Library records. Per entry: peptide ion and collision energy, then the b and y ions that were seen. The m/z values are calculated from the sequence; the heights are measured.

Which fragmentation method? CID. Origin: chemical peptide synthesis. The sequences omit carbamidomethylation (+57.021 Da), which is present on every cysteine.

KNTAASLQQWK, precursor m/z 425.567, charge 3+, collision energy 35
BEGIN PEAKS
122.076 1 b2 2+
147.113 80 y1
167.100 5 y2 2+
208.119 7 b4 2+
231.129 27 y3 2+
243.145 34 b2
243.637 34 b5 2+
287.153 64 b6 2+
295.158 187 y4 2+
333.192 158 y2
343.695 303 b7 2+
344.193 109 b3
351.700 250 y5 2+
395.216 209 y6 2+
407.725 395 b8 2+
415.230 85 b4
430.735 3 y7 2+
461.251 420 y3
466.253 16 y8 2+
471.754 198 b9 2+
486.267 181 b5
516.777 36 y9 2+
564.793 251 b10 2+
573.299 393 b6
589.309 999 y4
686.383 138 b7
702.393 73 y5
789.425 35 y6
814.442 16 b8
860.462 1 y7
931.500 1 y8
942.500 6 b9
END PEAKS

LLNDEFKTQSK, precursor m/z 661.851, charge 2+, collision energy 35
BEGIN PEAKS
227.175 71 b2
234.145 47 y2
296.177 4 y5 2+
341.218 40 b3
362.203 29 y3
369.711 1 y6 2+
434.232 23 y7 2+
456.245 85 b4
463.251 240 y4
481.253 5 b8 2+
491.746 23 y8 2+
545.282 6 b9 2+
548.767 999 y9 2+
585.288 37 b5
591.346 139 y5
605.309 325 y10 2+
732.356 50 b6
738.414 265 y6
860.451 39 b7
867.457 209 y7
961.499 49 b8
982.484 164 y8
1089.557 95 b9
1096.527 376 y9
1176.589 74 b10
1209.611 8 y10
END PEAKS

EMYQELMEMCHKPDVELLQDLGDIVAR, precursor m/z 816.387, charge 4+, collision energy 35
BEGIN PEAKS
229.658 1 y4 2+
246.156 36 y2
261.090 8 b2
287.171 2 y5 2+
345.224 97 y3
372.224 28 y7 2+
424.154 7 b3
429.738 14 y8 2+
458.309 130 y4
493.767 67 y9 2+
537.554 16 b12 3+
550.309 30 y10 2+
552.212 12 b4
569.905 12 b13 3+
573.336 238 y5
594.332 5 y16 3+
606.851 10 y11 2+
608.247 9 b14 3+
630.357 999 y6
641.270 10 b15 3+
671.372 10 y12 2+
681.255 15 b5
684.284 29 b16 3+
721.979 39 b17 3+
737.042 21 y19 3+
741.780 62 b11 2+
743.441 160 y7
759.673 100 b18 3+
778.420 21 y14 2+
780.056 30 y20 3+
794.339 59 b6
802.360 153 b19 3+
805.827 24 b12 2+
823.736 6 y21 3+
854.354 29 b13 2+
858.468 268 y8
861.431 24 y22 3+
897.404 240 b22 3+
904.445 12 y23 3+
925.379 13 b7
935.746 156 b23 3+
947.131 30 y24 3+
959.523 11 y17 2+
961.401 31 b15 2+
973.441 275 b24 3+
986.527 118 y9
1001.486 62 y25 3+
1006.464 358 b25 3+
1025.922 27 b16 2+
1039.539 13 y18 2+
1054.422 50 b8
1082.464 148 b17 2+
1099.611 15 y10
1105.059 16 y19 2+
1139.007 256 b18 2+
1169.580 10 y20 2+
1203.036 95 b19 2+
1212.695 6 y11
1235.100 7 y21 2+
1260.549 556 b20 2+
1291.642 5 y22 2+
1341.737 1 y12
1345.493 8 b10
1345.602 8 b22 2+
1440.806 1 y13
1544.710 1 b26 2+
1555.833 1 y14
1707.700 1 b13
END PEAKS

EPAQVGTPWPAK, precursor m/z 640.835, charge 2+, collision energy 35
BEGIN PEAKS
218.150 12 y2
227.103 2 b2
298.140 10 b3
315.203 381 y3
350.195 1 y6 2+
378.706 1 y7 2+
426.198 11 b4
428.240 1 y8 2+
492.269 25 y9 2+
501.282 27 y4
525.267 32 b5
527.788 69 y10 2+
576.314 17 y11 2+
582.288 12 b6
598.335 371 y5
683.336 15 b7
699.382 103 y6
756.404 999 y7
780.389 1 b8
855.472 314 y8
966.468 31 b9
983.531 13 y9
1054.568 15 y10
1134.558 6 b11
1151.621 1 y11
END PEAKS

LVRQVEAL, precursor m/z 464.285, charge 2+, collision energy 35
BEGIN PEAKS
132.102 31 y1
203.139 331 y2
213.160 64 b2
298.698 11 b5 2+
332.182 86 y3
363.219 90 b6 2+
369.261 62 b3
398.737 999 b7 2+
407.743 20 y7 2+
431.250 17 y4
497.319 31 b4
559.309 32 y5
596.388 307 b5
715.410 207 y6
725.430 678 b6
796.468 464 b7
814.478 17 y7
END PEAKS

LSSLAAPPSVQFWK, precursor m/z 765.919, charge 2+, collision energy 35
BEGIN PEAKS
288.155 6 b3
333.192 8 y2
401.239 8 b4
446.240 2 y7 2+
472.277 46 b5
480.261 31 y3
494.766 20 y8 2+
530.285 4 y9 2+
543.314 217 b6
565.803 1 y10 2+
608.319 21 y4
622.345 12 y11 2+
640.366 8 b7
665.861 15 y12 2+
707.388 6 y5
737.419 2 b8
794.420 1 y6
824.451 4 b9
891.472 17 y7
923.520 13 b10
988.525 999 y8
1051.578 12 b11
1059.562 204 y9
1130.599 83 y10
1198.647 13 b12
1243.683 5 y11
1330.715 2 y12
1384.726 25 b13
END PEAKS

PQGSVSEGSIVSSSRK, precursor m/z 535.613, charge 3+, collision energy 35
BEGIN PEAKS
147.113 1 y1
152.111 1 y2 2+
195.627 1 y3 2+
226.119 73 b2
239.143 4 y4 2+
282.659 32 y5 2+
283.140 32 b3
303.214 4 y2
332.193 49 y6 2+
370.172 7 b4
388.735 19 y7 2+
390.246 22 y3
432.251 16 y8 2+
460.762 30 y9 2+
469.241 24 b5
477.278 66 y4
525.283 23 y10 2+
556.273 12 b6
564.310 253 y5
568.799 64 y11 2+
618.333 22 y12 2+
661.849 46 y13 2+
663.378 192 y6
685.315 11 b7
690.360 999 y14 2+
729.863 39 b15 2+
742.337 16 b8
754.389 194 y15 2+
776.462 22 y7
829.369 50 b9
863.495 5 y8
920.516 15 y9
942.453 50 b10
1041.521 7 b11
1049.559 2 y10
1136.591 4 y11
1235.659 1 y12
1322.691 1 y13
END PEAKS

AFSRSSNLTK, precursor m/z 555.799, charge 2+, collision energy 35
BEGIN PEAKS
219.113 62 b2
248.160 320 y2
275.143 31 b5 2+
306.145 14 b3
318.659 43 b6 2+
325.179 18 y6 2+
361.245 100 y3
375.680 33 b7 2+
403.230 60 y7 2+
432.222 111 b8 2+
446.746 359 y8 2+
462.246 236 b4
475.287 124 y4
482.746 310 b9 2+
520.280 226 y9 2+
549.278 189 b5
562.320 29 y5
636.310 286 b6
649.352 368 y6
750.353 371 b7
805.453 20 y7
863.437 999 b8
892.485 203 y8
964.485 948 b9
1039.553 9 y9
END PEAKS

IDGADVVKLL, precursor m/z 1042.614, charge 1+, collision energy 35
BEGIN PEAKS
357.177 7 b4
373.281 59 y3
472.204 76 b5
472.349 76 y4
571.272 120 b6
571.418 120 y5
670.341 193 b7
686.445 15 y6
757.482 5 y7
798.436 232 b8
814.503 201 y8
911.520 999 b9
929.530 37 y9
END PEAKS

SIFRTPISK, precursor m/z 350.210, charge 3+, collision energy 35
BEGIN PEAKS
147.113 1 y1
174.118 17 y3 2+
201.123 101 b2
222.644 8 y4 2+
234.145 3 y2
252.650 3 b4 2+
273.168 1 y5 2+
303.174 11 b5 2+
347.229 1 y3
351.219 1 y6 2+
351.700 1 b6 2+
424.753 999 y7 2+
444.282 11 y4
451.758 1 b8 2+
481.295 11 y8 2+
504.293 1 b4
545.329 2 y5
605.341 3 b5
702.393 1 b6
815.477 1 b7
END PEAKS

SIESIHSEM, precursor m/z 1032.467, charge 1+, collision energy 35
BEGIN PEAKS
330.166 31 b3
366.133 20 y3
417.198 25 b4
503.192 999 y4
530.282 45 b5
616.276 98 y5
667.341 894 b6
703.308 228 y6
754.373 744 b7
832.351 252 y7
883.416 992 b8
945.435 7 y8
END PEAKS

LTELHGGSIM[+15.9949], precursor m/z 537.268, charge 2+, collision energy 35
BEGIN PEAKS
166.053 427 y1
215.139 126 b2
279.137 215 y2
309.139 3 y6 2+
326.177 72 b6 2+
344.182 60 b3
366.169 42 y3
398.203 273 b8 2+
423.191 150 y4
430.203 63 y8 2+
454.745 151 b9 2+
457.266 85 b4
480.212 216 y5
594.325 268 b5
617.271 173 y6
651.346 68 b6
708.367 88 b7
730.355 138 y7
795.400 386 b8
859.398 379 y8
908.484 999 b9
960.445 65 y9
END PEAKS

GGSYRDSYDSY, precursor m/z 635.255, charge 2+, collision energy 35
BEGIN PEAKS
182.081 70 y1
269.113 391 y2
384.140 117 y3
453.185 28 y7 2+
501.202 112 b9 2+
521.247 221 b5
534.717 11 y8 2+
544.718 999 b10 2+
547.203 82 y4
578.233 60 y9 2+
606.744 26 y10 2+
723.306 173 b7
749.262 54 y6
886.369 525 b8
905.364 57 y7
1001.396 727 b9
1068.427 23 y8
1088.428 467 b10
END PEAKS

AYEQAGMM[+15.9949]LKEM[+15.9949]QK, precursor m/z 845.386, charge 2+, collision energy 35
BEGIN PEAKS
275.171 64 y2
364.150 75 b3
422.207 282 y3
470.236 82 y7 2+
492.209 143 b4
551.249 481 y4
563.246 280 b5
564.267 114 y9 2+
570.265 47 b10 2+
599.785 128 y10 2+
620.267 82 b6
663.814 552 y11 2+
679.344 579 y5
708.304 115 b12 2+
728.336 774 y12 2+
751.308 226 b7
772.333 343 b13 2+
792.428 680 y6
809.867 170 y13 2+
898.343 216 b8
939.464 346 y7
1011.427 263 b9
1070.504 339 y8
1127.526 999 y9
1139.522 172 b10
1198.563 550 y10
1268.565 385 b11
1326.621 80 y11
1415.600 220 b12
1455.664 12 y12
1543.659 29 b13
END PEAKS